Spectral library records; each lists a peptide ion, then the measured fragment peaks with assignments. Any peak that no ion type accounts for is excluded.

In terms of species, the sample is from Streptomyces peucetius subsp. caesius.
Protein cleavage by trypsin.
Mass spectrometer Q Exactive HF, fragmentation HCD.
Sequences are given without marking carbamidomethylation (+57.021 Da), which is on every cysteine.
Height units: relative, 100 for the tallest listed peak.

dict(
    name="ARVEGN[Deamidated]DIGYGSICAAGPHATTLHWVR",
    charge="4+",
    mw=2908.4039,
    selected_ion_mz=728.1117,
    peaks=[(306.143,24,"b6-NH3^2+"),(374.209,16,"y9^3+"),(456.256,11,"b4"),(460.268,13,"y3"),(597.323,15,"y4"),(609.324,9,"y10^2+"),(628.306,18,"b6"),(637.845,17,"y11^2+"),(673.367,18,"y12^2+"),(708.871,12,"y13^2+"),(709.373,14,"y13^2+ isotope"),(743.333,100,"b7"),(788.893,37,"y14^2+"),(811.450,10,"y6"),(845.426,12,"y15^2+"),(856.412,17,"b8"),(895.441,12,"b9-H2O"),(912.498,22,"y7"),(913.436,73,"b9"),(917.458,22,"y17^2+"),(917.965,32,"y17^2+ isotope"),(983.547,22,"y8"),(1133.510,10,"b11"),(1202.538,9,"b12-H2O"),(1217.645,12,"y10"),(1274.665,23,"y11")]
)
Conf.: good